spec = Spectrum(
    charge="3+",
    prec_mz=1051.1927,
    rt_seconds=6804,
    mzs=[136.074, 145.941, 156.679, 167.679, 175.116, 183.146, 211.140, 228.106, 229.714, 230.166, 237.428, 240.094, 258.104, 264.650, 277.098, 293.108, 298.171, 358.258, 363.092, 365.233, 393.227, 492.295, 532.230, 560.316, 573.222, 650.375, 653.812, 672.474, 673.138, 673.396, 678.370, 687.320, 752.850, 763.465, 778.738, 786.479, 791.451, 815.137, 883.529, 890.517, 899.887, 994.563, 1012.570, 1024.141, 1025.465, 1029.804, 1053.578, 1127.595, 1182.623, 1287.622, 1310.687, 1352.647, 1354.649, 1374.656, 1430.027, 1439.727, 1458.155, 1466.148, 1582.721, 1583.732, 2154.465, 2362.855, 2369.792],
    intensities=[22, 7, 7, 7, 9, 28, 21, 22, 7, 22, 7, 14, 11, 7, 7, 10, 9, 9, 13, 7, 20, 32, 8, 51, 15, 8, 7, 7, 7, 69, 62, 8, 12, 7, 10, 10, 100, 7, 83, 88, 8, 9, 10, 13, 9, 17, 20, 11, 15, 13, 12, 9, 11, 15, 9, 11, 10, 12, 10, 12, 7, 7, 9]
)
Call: [+229.1629]-YVWLVYEQEQPLSC[+57.0215]DEPILSN[-17.0265]K[+229.1629], favoured
Measured neutral mass: 3150.556 Da
Fragment matches: 136.074 -> immonium Y | 183.146 -> internal PL-CO | 211.140 -> internal PL | 230.166 -> whole tag | 240.094 -> internal EQ-H2O | 258.104 -> internal EQ | 293.108 -> internal YE | 298.171 -> internal PLS | 358.258 -> y1-H2O | 363.092 -> internal SC[+57.0215]D | 365.233 -> a1 | 393.227 -> b1 | 492.295 -> b2 | 560.316 -> y3 | 573.222 -> internal PLSC[+57.0215]D | 650.375 -> a3 | 673.396 -> y4 | 678.370 -> b3 | 786.479 -> y5 | 791.451 -> b4 | 883.529 -> y6 | 890.517 -> b5 | 994.563 -> y7-H2O | 1012.570 -> y7 | 1053.578 -> b6 | 1127.595 -> y8 | 1182.623 -> b7 | 1287.622 -> y9 | 1310.687 -> b8 | 1374.656 -> y10 | 1439.727 -> b9

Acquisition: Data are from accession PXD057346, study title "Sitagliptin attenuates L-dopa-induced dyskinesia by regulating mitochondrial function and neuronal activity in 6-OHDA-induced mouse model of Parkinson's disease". Species of origin: Mus musculus. Recorded for this sample: run type: fraction series; material: striatum; mixed conditions: vehicle + L-dopa and sitagliptin + L-dopa; fraction: fraction 05. Digested with trypsin. The instrument in this experiment was Orbitrap Exploris 240; ions were fragmented by HCD.